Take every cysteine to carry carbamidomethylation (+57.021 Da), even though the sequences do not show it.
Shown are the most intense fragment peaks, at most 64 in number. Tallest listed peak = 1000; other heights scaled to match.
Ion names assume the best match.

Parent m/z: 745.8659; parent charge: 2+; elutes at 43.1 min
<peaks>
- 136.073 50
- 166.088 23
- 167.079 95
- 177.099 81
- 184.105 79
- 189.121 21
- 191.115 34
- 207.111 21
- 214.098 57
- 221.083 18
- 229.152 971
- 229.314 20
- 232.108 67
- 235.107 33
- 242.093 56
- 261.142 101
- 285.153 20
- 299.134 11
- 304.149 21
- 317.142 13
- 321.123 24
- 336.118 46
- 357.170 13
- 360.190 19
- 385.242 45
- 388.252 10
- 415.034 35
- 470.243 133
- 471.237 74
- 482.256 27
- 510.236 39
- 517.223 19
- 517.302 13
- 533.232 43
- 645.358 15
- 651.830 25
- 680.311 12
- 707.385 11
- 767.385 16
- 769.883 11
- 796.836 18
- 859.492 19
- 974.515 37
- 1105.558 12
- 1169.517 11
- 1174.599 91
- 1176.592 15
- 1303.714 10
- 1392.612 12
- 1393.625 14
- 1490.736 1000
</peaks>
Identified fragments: 388.252: y3, 517.302: y4, 645.358: y5, 859.492: y7, 974.515: y8, 1174.599: y10, 651.830: y11^2+, 317.142: b3, 517.223: b5, 299.134: b3-H2O, 1490.736: p
Possible sequences:
  STQAEDLTQEQLK (90%)
Molecular formula: C61H103N17O26
Precursor error: -5.9 ppm
Bonds covered: 7 of 12
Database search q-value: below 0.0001
Organism: Cuniculiplasma divulgatum
Precursor neutral mass: 1489.717 Da

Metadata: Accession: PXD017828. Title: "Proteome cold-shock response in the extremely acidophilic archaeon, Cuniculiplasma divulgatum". Sampled organism(s): Cuniculiplasma divulgatum. Conditions of this sample: strain: S5 (JCM 30642T); material: cells; medium: modified DSMZ medium 88. Enzyme used for proteolysis: trypsin.